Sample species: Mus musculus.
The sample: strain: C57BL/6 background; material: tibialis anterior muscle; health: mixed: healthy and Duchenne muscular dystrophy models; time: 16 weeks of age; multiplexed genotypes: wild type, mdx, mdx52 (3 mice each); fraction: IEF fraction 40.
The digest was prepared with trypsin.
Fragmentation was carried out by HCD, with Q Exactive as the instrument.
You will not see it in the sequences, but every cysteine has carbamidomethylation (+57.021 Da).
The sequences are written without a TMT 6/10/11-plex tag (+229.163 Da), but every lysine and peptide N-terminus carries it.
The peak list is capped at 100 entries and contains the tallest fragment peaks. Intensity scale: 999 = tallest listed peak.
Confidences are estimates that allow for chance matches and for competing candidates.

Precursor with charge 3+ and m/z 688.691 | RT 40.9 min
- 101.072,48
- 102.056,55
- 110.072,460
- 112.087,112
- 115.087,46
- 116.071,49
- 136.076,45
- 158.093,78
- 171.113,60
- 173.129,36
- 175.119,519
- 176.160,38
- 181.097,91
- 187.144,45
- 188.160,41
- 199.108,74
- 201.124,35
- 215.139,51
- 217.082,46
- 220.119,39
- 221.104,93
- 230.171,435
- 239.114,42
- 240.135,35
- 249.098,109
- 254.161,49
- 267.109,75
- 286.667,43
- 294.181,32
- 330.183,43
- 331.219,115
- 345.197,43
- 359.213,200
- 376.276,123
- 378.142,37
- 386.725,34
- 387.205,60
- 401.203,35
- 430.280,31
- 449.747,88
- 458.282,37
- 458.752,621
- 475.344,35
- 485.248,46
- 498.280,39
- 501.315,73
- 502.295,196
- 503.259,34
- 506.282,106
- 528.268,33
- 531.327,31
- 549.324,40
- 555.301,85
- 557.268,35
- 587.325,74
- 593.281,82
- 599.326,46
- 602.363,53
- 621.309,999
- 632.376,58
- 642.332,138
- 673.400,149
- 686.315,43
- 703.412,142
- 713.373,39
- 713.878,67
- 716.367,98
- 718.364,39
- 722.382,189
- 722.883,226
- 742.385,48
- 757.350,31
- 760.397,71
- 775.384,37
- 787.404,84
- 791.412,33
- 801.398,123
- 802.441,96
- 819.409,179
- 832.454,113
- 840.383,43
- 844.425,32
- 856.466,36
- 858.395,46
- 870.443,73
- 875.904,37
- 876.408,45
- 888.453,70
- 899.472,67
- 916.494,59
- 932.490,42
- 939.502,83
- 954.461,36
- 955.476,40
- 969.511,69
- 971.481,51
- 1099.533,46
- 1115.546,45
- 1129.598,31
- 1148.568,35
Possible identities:
1) EFDPTITDGSLSGPSRR [0.99]
Modified residues: only the fixed ones
Molecular formula: C85[13C]4H143N24[15N]O31
Theoretical neutral mass: 2063.0486 Da
Bonds covered: 12 of 16
Source protein: Caldesmon 1 (Cald1, E9QA15)
Protein positions: 120-136
Order taken from the database: T7-D8, G9-S10, G13-S15
What each peak is:
  102.06 E immonium
  112.09 R-NH3 immonium
  158.09 y1-NH3
  171.11 internal PT-CO
  173.13 internal SL-CO
  175.12 y1
  181.10 internal PT-H2O
  187.14 internal TI-CO
  199.11 internal PT
  201.12 internal SL
  215.14 internal TI
  217.08 internal TD
  230.17 tag ion
  286.67 y5++
  330.18 y6++
  331.22 y2
  359.21 b1
  386.73 y7++
  449.75 y9-H2O++
  458.75 y9++
  498.28 y4-NH3
  506.28 b2
  528.27 internal PTITD
  555.30 y5-NH3
  621.31 b3
  642.33 y6-NH3
  713.37 y14-H2O++
  713.88 y14-H2O++ iso1
  718.36 b4
  722.38 y14++
  722.88 y14++ iso1
  791.41 a5
  801.40 b5-H2O
  819.41 b5
  844.43 y16-H2O++
  899.47 y9-NH3
  916.49 y9
  932.49 b6
  1115.55 y11-NH3
  1148.57 b8